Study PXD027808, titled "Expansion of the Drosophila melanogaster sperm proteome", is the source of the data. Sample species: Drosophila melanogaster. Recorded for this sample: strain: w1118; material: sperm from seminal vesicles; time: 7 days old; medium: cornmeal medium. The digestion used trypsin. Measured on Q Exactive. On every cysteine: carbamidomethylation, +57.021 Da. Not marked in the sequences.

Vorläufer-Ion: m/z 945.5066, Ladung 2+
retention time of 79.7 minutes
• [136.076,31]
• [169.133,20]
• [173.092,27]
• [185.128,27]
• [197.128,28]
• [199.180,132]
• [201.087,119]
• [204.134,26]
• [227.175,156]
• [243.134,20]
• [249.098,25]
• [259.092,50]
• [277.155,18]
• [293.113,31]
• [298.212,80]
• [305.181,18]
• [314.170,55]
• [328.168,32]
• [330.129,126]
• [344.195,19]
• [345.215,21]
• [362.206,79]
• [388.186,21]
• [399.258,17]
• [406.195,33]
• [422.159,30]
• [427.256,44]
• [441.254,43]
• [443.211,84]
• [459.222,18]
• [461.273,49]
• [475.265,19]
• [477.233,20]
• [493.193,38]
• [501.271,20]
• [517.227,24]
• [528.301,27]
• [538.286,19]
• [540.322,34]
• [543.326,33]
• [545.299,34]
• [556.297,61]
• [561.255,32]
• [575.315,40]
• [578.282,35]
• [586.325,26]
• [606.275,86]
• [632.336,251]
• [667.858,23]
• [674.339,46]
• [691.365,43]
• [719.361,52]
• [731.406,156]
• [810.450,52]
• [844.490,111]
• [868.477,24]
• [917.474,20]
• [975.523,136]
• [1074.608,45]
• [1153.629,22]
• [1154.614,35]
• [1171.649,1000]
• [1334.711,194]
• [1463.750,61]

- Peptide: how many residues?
  The peptide is 18 residues long.

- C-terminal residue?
  Lysine, i.e. K.

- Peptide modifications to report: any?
  The answer is no.

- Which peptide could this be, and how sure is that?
  LLAEEYPVMLVGNVGTGK, very strong, 99%

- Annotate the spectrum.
  136.076 -> imm Y | 169.133 -> internal PV-28 | 173.092 -> internal AE-28 | 185.128 -> internal LA | 197.128 -> internal PV | 199.180 -> a(2) | 201.087 -> internal AE | 204.134 -> y(2) | 227.175 -> b(2) | 259.092 -> internal EE | 293.113 -> internal EY | 298.212 -> b(3) | 305.181 -> y(3) | 314.170 -> internal LAE | 328.168 -> internal PVM | 330.129 -> internal AEE | 344.195 -> y(4)-18 | 362.206 -> y(4) | 399.258 -> a(4) | 422.159 -> internal EEY | 427.256 -> b(4) | 441.254 -> internal PVML | 443.211 -> internal LAEE | 461.273 -> y(5) | 493.193 -> internal AEEY | 528.301 -> a(5) | 538.286 -> b(5)-18 | 540.322 -> internal PVMLV | 556.297 -> b(5) | 575.315 -> y(6) | 586.325 -> y(12)^2 | 632.336 -> y(7) | 667.858 -> y(13)^2 | 691.365 -> a(6) | 719.361 -> b(6) | 731.406 -> y(8) | 844.490 -> y(9) | 975.523 -> y(10) | 1074.608 -> y(11) | 1153.629 -> y(12)-18 | 1154.614 -> y(12)-17 | 1171.649 -> y(12) | 1334.711 -> y(13) | 1463.750 -> y(14)

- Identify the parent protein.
  Dynein axonemal heavy chain 2 (kl-2, Q5LJP0), residues 2426 to 2443; the same sequence is also encoded elsewhere (other genes: 1).

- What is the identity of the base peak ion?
  The signal at m/z 1171.649 corresponds to y(12), namely the last 12 residues (PVMLVGNVGTGK), charge 1+.

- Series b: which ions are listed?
  b2, b3, b4, b5 and b6.